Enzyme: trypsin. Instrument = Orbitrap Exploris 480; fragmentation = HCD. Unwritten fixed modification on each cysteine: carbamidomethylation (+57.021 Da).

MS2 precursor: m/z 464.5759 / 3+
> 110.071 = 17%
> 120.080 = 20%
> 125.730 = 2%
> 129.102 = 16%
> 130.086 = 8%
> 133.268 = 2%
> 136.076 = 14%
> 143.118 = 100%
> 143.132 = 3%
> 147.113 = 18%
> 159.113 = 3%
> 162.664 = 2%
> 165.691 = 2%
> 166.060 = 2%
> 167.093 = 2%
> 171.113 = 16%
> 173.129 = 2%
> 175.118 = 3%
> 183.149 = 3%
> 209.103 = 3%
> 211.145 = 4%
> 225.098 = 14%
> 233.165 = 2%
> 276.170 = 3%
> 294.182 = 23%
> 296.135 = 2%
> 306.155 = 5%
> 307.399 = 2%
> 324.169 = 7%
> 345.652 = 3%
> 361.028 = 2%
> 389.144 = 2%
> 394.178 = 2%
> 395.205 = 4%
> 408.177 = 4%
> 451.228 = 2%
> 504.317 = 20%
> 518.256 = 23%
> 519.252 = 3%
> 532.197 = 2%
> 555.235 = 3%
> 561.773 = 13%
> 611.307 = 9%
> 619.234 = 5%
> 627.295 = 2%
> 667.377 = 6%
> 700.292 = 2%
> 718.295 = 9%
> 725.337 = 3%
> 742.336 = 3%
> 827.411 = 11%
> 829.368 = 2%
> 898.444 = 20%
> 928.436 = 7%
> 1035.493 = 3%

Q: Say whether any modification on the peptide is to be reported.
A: None to report.

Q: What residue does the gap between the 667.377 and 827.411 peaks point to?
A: The observed gap, 160.034, agrees with the residue mass of cysteine (C) with carbamidomethylation, 160.031.

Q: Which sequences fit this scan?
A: GLVSHACYPLFK [0.99]

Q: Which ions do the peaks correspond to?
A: 147.113 is y1, 294.182 is y2, 504.317 is y4, 667.377 is y5, 827.411 is y6, 898.444 is y7, 1035.493 is y8, 518.256 is y8^2+, 561.773 is y9^2+, 611.307 is y10^2+, 171.113 is b2, 725.337 is b7, 129.102 is y1-H2O, 130.086 is y1-NH3, 276.170 is y2-H2O, 143.118 is a2, 183.149 is int. PL-CO, 209.103 is int. HA, 211.145 is int. PL, 225.098 is int. SH, 296.135 is int. SHA, 306.155 is int. VSH-H2O, 324.169 is int. VSH, 395.205 is int. VSHA, 532.197 is int. HACY, 110.071 is imm. H, 120.080 is imm. F, 136.076 is imm. Y

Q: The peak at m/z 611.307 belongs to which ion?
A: m/z 611.307 is assigned as y10^2+, that is, the last 10 residues (VSHACYPLFK), charge 2+.